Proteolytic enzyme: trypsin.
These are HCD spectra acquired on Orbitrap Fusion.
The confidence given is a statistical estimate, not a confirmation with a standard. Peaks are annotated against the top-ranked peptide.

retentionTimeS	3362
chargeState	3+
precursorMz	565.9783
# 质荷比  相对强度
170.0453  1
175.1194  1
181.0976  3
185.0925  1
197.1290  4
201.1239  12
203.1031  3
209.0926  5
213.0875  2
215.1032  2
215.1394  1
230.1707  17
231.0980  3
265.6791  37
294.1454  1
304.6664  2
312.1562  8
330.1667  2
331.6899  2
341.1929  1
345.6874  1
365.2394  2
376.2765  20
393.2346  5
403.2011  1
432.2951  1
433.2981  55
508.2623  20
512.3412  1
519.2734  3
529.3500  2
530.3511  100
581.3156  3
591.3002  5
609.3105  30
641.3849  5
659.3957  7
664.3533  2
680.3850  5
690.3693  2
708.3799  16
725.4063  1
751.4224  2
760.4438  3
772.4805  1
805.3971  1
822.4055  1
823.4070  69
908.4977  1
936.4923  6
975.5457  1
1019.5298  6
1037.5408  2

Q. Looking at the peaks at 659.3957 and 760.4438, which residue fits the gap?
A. The gap equals 101.0481 and corresponds to threonine (T), which has a residue mass of 101.0477.

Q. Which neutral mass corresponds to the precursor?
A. Subtract 1.00728 from the m/z and multiply the result by 3: 1694.913 Da.

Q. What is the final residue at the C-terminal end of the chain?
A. Lysine, i.e. K.

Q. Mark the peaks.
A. 376.2765 -> y1 +K[+229.1629], 433.2981 -> y2 +G, 530.3511 -> y3 +P, 265.6791 -> y3++, 659.3957 -> y4 +E, 760.4438 -> y5 +T, 393.2346 -> b1 +[+229.1629]-Y, 508.2623 -> b2 +D, 609.3105 -> b3 +T, 708.3799 -> b4 +V, 823.4070 -> b5 +D, 936.4923 -> b6 +I, 1037.5408 -> b7 +T, 512.3412 -> y3-H2O, 641.3849 -> y4-H2O, 591.3002 -> b3-H2O, 690.3693 -> b4-H2O, 805.3971 -> b5-H2O, 1019.5298 -> b7-H2O, 365.2394 -> a1, 581.3156 -> a3, 680.3850 -> a4, 908.4977 -> a6, 197.1290 -> internal-IT-H2O, 201.1239 -> internal-TV, 203.1031 -> internal-TE-CO, 213.0875 -> internal-TE-H2O, 215.1032 -> internal-VD, 215.1394 -> internal-IT, 231.0980 -> internal-TE, 312.1562 -> internal-DIT-H2O, 330.1667 -> internal-DIT, 230.1707 -> cleaved tag

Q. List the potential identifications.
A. [+229.1629]-YDTVDITEPGK[+229.1629]
Confidence: 0.99

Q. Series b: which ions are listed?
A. b1, b2, b3, b4, b5, b6 and b7.

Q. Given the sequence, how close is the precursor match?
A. The error is -0.1 ppm, given a calculated m/z of 565.9784.

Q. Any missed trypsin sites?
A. Missed cleavages: none.

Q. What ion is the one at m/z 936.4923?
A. Peak m/z 936.4923 -> b6: the first 6 residues (YDTVDI), charge 1+.